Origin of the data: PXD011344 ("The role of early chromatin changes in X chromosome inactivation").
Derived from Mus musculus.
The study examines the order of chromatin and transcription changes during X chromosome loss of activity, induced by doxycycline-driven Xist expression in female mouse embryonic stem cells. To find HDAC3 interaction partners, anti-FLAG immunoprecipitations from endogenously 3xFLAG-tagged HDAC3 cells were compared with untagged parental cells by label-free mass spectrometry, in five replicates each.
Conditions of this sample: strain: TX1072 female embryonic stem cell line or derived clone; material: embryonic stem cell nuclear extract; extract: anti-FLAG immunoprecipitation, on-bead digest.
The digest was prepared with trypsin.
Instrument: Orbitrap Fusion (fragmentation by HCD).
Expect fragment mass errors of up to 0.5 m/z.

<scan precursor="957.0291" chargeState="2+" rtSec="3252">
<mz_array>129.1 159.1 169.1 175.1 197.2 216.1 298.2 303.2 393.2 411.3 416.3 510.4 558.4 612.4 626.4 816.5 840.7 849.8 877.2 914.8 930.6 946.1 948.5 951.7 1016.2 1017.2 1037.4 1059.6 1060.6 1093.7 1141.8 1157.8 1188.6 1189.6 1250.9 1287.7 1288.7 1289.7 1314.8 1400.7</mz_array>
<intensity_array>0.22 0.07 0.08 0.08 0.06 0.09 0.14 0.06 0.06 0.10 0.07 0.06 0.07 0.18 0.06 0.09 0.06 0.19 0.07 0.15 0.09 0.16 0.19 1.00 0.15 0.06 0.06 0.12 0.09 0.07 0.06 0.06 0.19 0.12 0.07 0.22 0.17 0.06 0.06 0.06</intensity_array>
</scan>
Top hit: SKPVTIVEENGFPVLQR (confidence 99%)
Monoisotopic mass: 1912.0418 Da; Precursor error: +1.0 ppm; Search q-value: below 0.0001; Observed mass: 1912.044 Da
Fragment assignments: {"y1": 175.1, "b2": 216.1, "y2": 303.2, "y3": 416.3, "y5": 612.4, "b6": 626.4, "y7": 816.5, "y15^2": 849.8, "y8": 930.6, "y9": 1059.6, "y9 iso1": 1060.6, "y10": 1188.6, "y10 iso1": 1189.6, "y11": 1287.7, "y11 iso1": 1288.7, "y12": 1400.7}